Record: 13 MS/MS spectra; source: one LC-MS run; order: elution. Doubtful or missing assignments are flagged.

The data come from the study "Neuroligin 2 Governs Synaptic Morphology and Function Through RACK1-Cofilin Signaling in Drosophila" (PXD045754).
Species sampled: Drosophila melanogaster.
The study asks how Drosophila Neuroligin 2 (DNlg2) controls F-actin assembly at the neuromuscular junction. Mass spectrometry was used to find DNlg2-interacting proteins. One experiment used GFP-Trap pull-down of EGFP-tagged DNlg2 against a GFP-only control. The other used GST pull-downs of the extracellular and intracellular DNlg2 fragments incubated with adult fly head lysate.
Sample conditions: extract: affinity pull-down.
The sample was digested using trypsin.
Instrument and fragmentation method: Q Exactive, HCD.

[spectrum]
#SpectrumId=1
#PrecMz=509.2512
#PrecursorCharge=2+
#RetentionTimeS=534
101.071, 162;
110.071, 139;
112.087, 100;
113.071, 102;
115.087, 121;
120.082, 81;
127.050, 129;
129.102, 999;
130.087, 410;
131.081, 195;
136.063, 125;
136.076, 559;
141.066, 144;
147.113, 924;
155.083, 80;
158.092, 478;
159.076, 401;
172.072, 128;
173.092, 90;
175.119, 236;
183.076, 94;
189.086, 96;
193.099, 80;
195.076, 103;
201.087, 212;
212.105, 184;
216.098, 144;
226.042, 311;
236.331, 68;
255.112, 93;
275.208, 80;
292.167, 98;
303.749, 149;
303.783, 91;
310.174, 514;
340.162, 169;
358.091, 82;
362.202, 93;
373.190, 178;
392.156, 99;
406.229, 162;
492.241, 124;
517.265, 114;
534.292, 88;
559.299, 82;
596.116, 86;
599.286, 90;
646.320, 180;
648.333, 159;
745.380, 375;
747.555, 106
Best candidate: TGNPNQSTAK (confidence 0.99)
Mods: none
Calculated monoisotopic mass: 1016.4887 Da
Backbone bonds with an ion: 6 of 9
Annotation: 101.071 -> Imm-Q; 129.102 -> y1-18; 130.087 -> y1-17; 131.081 -> a2; 141.066 -> b2-18; 147.113 -> y1; 159.076 -> b2; 255.112 -> b3-18; 340.162 -> int(PNQ); 373.190 -> y7^2; 406.229 -> y4; 517.265 -> y5-17; 534.292 -> y5; 648.333 -> y6; 745.380 -> y7

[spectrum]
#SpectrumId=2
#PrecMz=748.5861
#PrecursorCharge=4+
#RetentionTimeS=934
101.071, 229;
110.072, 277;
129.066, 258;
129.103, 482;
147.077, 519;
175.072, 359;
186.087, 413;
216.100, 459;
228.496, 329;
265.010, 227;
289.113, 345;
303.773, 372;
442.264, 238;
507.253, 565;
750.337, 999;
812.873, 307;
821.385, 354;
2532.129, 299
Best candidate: SSNASSSQSQEEKPTSQLNNHQDASSSR (confidence 0.60) or something unlisted (confidence 0.40)
Annotation: 101.071 -> Imm-Q; 110.072 -> Imm-H; 147.077 -> a2; 175.072 -> b2; 186.087 -> int(NA); 216.100 -> int(SQ); 289.113 -> b3; 507.253 -> y5; 750.337 -> y7; 812.873 -> y15-17^2; 821.385 -> y15^2

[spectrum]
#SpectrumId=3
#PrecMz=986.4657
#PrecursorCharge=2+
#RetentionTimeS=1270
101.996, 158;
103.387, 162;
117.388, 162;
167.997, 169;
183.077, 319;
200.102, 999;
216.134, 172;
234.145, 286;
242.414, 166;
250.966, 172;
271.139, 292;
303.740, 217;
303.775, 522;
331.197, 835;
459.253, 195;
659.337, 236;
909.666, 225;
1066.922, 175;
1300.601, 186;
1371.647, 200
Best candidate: AQAQSDAPTQSEVAEGAPSK (confidence 0.90)
Mods: none
Calculated monoisotopic mass: 1970.9181 Da
Backbone bonds with an ion: 6 of 19
Annotation: 183.077 -> b2-17; 200.102 -> b2; 216.134 -> y2-18; 234.145 -> y2; 271.139 -> b3; 331.197 -> y3; 459.253 -> y5; 659.337 -> y7

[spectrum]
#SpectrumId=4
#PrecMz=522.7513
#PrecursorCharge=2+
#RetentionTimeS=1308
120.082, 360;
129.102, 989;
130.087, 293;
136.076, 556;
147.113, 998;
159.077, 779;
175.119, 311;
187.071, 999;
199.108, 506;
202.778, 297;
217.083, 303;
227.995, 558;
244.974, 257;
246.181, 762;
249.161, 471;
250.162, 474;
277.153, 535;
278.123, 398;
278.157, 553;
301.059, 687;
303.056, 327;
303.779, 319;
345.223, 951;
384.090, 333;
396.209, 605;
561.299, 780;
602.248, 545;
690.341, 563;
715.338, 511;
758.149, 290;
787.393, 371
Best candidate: GEAPETDIGR (confidence 0.99)
Mods: none
Calculated monoisotopic mass: 1043.4884 Da
Backbone bonds with an ion: 6 of 9
Annotation: 159.077 -> a2; 175.119 -> y1; 187.071 -> b2; 345.223 -> y3; 561.299 -> y5; 690.341 -> y6; 787.393 -> y7

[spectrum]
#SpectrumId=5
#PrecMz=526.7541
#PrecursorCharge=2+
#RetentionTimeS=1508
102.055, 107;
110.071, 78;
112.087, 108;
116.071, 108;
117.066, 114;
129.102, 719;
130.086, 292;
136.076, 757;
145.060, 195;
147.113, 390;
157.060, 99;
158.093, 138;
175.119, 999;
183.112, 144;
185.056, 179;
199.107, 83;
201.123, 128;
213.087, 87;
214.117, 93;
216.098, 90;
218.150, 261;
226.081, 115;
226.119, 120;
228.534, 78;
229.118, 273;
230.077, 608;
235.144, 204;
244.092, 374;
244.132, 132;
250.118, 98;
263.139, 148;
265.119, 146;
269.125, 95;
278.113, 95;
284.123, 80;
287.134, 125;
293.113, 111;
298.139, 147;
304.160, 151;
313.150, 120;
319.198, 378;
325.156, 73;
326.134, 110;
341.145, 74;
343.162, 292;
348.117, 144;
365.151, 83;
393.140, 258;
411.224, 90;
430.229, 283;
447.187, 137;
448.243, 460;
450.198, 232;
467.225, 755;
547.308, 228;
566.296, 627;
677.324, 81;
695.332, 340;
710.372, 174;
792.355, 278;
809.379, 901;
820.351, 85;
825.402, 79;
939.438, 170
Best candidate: SGVNEVYER (confidence 0.99)
Mods: none
Calculated monoisotopic mass: 1051.4934 Da
Backbone bonds with an ion: 7 of 8
Annotation: 102.055 -> Imm-E; 112.087 -> Imm-R-17; 117.066 -> a2; 136.076 -> Imm-Y; 145.060 -> b2; 158.093 -> y1-17; 175.119 -> y1; 201.123 -> int(EV-28); 214.117 -> int(VN); 216.098 -> int(NE-28); 226.081 -> int(NE-18); 226.119 -> b3-18; 229.118 -> int(EV); 235.144 -> int(VY-28); 244.092 -> int(NE); 244.132 -> b3; 263.139 -> int(VY); 265.119 -> int(YE-28); 287.134 -> y2-17; 293.113 -> int(YE); 304.160 -> y2; 341.145 -> b4-17; 343.162 -> int(VNE); 450.198 -> y3-17; 467.225 -> y3; 566.296 -> y4; 677.324 -> y5-18; 695.332 -> y5; 792.355 -> y6-17; 809.379 -> y6
Apparently also in the isolation window: LNNYVETAK [z=2] - 147.113 -> y1; 218.150 -> y2; 319.198 -> y3; 448.243 -> y4; 547.308 -> y5; 710.372 -> y6

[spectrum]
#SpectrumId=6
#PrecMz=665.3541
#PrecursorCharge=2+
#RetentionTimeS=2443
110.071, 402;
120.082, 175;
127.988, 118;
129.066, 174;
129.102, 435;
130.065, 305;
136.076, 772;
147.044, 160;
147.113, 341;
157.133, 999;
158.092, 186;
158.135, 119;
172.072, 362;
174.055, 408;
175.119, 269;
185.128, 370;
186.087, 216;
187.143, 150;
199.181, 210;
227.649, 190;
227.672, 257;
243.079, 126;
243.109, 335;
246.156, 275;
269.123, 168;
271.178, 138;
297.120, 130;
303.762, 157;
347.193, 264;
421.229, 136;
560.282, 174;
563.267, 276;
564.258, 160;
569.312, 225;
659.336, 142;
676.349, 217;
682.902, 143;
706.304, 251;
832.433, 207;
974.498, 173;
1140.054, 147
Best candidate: ALGNAAGVLTDAEK (confidence 0.99)
Mods: none
Calculated monoisotopic mass: 1328.6936 Da
Backbone bonds with an ion: 7 of 13
Annotation: 129.102 -> y1-18; 147.113 -> y1; 157.133 -> a2; 158.135 -> a2 iso1; 185.128 -> b2; 243.109 -> int(GNA); 347.193 -> y3; 563.267 -> y5; 659.336 -> y6-17; 676.349 -> y6; 832.433 -> y8; 974.498 -> y10

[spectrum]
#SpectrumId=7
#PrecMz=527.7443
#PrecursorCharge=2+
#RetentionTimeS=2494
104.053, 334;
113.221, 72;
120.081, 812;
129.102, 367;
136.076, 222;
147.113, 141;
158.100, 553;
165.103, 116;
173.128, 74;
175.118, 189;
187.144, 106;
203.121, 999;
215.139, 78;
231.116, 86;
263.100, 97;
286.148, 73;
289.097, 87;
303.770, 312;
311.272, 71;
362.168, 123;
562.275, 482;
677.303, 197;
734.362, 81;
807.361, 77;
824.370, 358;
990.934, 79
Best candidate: MVFDVC(+57.02)QR (confidence 0.98)
Mods: carbamidomethylation on C6
Calculated monoisotopic mass: 1053.4736 Da
Backbone bonds with an ion: 4 of 7
Annotation: 104.053 -> Imm-M; 120.081 -> Imm-F; 175.118 -> y1; 203.121 -> a2; 231.116 -> b2; 263.100 -> int(FD); 286.148 -> y2-17; 289.097 -> int(C(+57.02)Q); 362.168 -> int(VFD); 562.275 -> y4; 677.303 -> y5; 824.370 -> y6

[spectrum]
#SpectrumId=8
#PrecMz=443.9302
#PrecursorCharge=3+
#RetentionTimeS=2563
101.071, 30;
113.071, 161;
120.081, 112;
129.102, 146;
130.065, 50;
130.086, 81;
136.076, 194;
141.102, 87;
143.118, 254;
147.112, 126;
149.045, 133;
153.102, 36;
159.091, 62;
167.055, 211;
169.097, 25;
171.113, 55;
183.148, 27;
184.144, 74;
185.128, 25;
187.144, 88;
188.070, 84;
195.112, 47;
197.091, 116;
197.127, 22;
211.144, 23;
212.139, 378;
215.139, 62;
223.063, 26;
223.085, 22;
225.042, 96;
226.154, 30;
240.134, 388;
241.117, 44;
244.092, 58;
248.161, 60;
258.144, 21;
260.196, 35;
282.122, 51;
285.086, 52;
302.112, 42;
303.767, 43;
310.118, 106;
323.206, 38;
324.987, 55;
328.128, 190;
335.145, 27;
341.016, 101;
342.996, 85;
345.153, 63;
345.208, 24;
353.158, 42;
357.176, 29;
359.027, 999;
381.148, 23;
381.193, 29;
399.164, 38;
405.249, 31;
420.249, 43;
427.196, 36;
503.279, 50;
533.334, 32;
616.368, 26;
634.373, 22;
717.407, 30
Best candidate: KPPPIYTLATTK (confidence 0.90)
Mods: none
Calculated monoisotopic mass: 1328.7704 Da
Backbone bonds with an ion: 7 of 11
Annotation: 129.102 -> y1-18; 130.086 -> y1-17; 136.076 -> Imm-Y; 147.112 -> y1; 153.102 -> b3-18^2; 226.154 -> b2; 248.161 -> y2; 323.206 -> b3; 420.249 -> y4; 533.334 -> b5; 616.368 -> y6-18; 634.373 -> y6

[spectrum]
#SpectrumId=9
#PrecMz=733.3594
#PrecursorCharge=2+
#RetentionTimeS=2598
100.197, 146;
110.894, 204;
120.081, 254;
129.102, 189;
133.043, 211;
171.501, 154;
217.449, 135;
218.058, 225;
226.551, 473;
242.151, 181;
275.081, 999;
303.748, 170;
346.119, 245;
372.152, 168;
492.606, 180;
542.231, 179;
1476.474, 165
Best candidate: C(+57.02)GGAVFAAEQQLSK (confidence 0.60) or something unlisted (confidence 0.40)
Annotation: 120.081 -> Imm-F; 129.102 -> y1-18; 133.043 -> a1; 218.058 -> b2; 242.151 -> int(QL); 275.081 -> b3; 346.119 -> b4

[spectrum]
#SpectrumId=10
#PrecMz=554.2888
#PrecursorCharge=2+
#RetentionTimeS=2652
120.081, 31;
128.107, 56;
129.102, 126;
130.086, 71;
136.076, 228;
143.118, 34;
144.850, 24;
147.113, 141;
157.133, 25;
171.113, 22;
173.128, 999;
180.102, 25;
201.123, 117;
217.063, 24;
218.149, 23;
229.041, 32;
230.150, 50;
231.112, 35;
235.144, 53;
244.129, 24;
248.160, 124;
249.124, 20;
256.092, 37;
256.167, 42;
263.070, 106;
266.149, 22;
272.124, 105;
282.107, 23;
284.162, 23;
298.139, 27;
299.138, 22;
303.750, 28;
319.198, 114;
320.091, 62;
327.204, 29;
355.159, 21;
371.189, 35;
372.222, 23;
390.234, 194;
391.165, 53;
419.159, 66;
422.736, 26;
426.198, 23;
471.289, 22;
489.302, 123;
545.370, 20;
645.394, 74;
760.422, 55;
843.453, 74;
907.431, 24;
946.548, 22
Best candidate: SIM(+15.99)DGVVAATK (confidence 0.99)
Mods: oxidation on M3
Calculated monoisotopic mass: 1106.5642 Da
Backbone bonds with an ion: 8 of 10
Annotation: 129.102 -> y1-18; 130.086 -> y1-17; 143.118 -> int(VA-28); 147.113 -> y1; 171.113 -> int(VA); 173.128 -> a2; 201.123 -> b2; 230.150 -> y2-18; 244.129 -> int(AAT); 248.160 -> y2; 256.167 -> int(GVV); 263.070 -> int(M(+15.99)D); 272.124 -> int(DGV); 284.162 -> b3-64; 319.198 -> y3; 320.091 -> int(M(+15.99)DG); 327.204 -> int(GVVA); 372.222 -> y4-18; 390.234 -> y4; 419.159 -> int(M(+15.99)DGV); 471.289 -> y5-18; 489.302 -> y5; 645.394 -> y7; 760.422 -> y8; 843.453 -> y9-64

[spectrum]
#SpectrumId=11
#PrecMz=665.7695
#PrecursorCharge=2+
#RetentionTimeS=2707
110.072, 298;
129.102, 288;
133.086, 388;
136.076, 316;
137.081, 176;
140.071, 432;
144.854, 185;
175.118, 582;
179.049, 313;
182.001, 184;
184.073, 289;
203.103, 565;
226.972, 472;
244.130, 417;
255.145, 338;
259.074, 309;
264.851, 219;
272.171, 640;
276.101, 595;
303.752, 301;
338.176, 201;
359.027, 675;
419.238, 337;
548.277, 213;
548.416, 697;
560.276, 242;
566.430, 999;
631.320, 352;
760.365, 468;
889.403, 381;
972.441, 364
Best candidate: TEM(+15.99)EEM(+15.99)EFPR (confidence 0.90)
Mods: oxidation on M3 and oxidation on M6
Calculated monoisotopic mass: 1329.5217 Da
Backbone bonds with an ion: 4 of 9
Annotation: 175.118 -> y1; 203.103 -> a2; 255.145 -> y2-17; 272.171 -> y2; 419.238 -> y3; 548.277 -> y4; 631.320 -> y5-64; 760.365 -> y6-64; 889.403 -> y7-64

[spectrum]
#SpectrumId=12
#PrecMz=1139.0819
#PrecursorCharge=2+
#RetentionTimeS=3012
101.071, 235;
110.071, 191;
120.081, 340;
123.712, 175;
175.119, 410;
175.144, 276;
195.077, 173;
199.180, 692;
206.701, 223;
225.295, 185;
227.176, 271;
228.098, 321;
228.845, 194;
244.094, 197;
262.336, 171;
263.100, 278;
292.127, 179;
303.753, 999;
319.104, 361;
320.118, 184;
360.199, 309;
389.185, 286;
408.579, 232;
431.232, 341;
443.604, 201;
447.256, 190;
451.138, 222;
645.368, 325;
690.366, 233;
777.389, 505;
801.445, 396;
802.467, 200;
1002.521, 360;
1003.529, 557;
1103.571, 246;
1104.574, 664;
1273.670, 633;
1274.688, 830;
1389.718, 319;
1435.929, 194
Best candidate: LISGFDQQDGLTSNGVTLAGQR (confidence 0.90)
Mods: none
Calculated monoisotopic mass: 2276.1397 Da
Backbone bonds with an ion: 9 of 21
Annotation: 101.071 -> Imm-Q; 120.081 -> Imm-F; 175.119 -> y1; 199.180 -> a2; 227.176 -> b2; 292.127 -> int(SGF); 360.199 -> y3; 431.232 -> y4; 645.368 -> y6; 801.445 -> y8; 1002.521 -> y10; 1103.571 -> y11; 1273.670 -> y13

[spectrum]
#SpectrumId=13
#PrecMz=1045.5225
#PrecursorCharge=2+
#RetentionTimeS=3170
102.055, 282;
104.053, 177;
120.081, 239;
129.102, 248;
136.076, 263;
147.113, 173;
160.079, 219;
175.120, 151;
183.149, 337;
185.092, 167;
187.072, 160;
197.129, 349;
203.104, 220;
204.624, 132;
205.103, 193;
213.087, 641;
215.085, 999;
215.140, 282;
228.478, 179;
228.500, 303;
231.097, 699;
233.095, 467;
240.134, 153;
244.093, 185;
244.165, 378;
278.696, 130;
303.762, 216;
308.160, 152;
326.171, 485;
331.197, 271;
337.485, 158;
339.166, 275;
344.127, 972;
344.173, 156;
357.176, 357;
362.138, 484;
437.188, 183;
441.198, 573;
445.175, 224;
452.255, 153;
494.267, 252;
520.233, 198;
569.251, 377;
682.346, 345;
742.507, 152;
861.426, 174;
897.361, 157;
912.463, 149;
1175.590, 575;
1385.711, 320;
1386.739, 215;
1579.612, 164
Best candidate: MTEITEPIPDIDQLYSPK (confidence 0.90)
Mods: none
Calculated monoisotopic mass: 2089.0289 Da
Backbone bonds with an ion: 6 of 17
Annotation: 102.055 -> Imm-E; 104.053 -> Imm-M; 129.102 -> y1-18; 136.076 -> Imm-Y; 147.113 -> y1; 205.103 -> a2; 215.085 -> b2-18; 233.095 -> b2; 244.165 -> y2; 326.171 -> int(IPD); 331.197 -> y3; 344.127 -> b3-18; 357.176 -> int(IDQ); 362.138 -> b3; 441.198 -> int(PDID); 1175.590 -> y10